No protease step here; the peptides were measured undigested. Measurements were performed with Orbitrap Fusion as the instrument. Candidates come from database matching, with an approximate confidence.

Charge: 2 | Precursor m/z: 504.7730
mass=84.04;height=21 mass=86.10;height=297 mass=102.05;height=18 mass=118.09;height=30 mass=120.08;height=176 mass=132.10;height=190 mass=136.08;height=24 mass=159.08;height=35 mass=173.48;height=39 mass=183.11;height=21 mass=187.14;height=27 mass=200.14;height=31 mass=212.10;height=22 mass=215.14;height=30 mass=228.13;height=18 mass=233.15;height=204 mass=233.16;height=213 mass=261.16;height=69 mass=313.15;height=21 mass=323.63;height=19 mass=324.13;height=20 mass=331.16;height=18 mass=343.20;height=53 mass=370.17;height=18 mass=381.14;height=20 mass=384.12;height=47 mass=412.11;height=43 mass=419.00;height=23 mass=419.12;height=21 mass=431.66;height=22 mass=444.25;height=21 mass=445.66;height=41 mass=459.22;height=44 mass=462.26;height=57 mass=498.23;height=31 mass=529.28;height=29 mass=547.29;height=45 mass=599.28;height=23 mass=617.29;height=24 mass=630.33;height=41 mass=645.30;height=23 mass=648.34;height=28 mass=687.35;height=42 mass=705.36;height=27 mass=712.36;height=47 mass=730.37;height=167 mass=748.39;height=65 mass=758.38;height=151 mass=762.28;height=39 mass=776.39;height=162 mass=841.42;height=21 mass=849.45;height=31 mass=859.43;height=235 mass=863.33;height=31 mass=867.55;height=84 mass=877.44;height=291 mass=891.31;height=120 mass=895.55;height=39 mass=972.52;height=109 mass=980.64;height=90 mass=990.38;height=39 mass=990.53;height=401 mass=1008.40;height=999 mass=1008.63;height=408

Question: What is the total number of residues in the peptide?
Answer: It has 11 residues.

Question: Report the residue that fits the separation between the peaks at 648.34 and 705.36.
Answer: Delta = 57.02; match: glycine (G) (residue mass 57.02).

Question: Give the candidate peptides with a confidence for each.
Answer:
- FIGTGATGATL	99%

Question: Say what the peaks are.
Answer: 86.10 immonium L/I | 120.08 immonium F | 132.10 y1 | 159.08 internal-GT | 215.14 y2-H2O | 233.15 y2 | 233.16 a2 | 261.16 b2 | 331.16 internal-TGAT | 343.20 y4-H2O | 444.25 y5-H2O | 462.26 y5 | 529.28 b6-H2O | 547.29 b6 | 630.33 b7-H2O | 648.34 b7 | 687.35 b8-H2O | 705.36 b8 | 730.37 y9-H2O | 748.39 y9 | 758.38 b9-H2O | 776.39 b9 | 849.45 a10 | 859.43 b10-H2O | 877.44 b10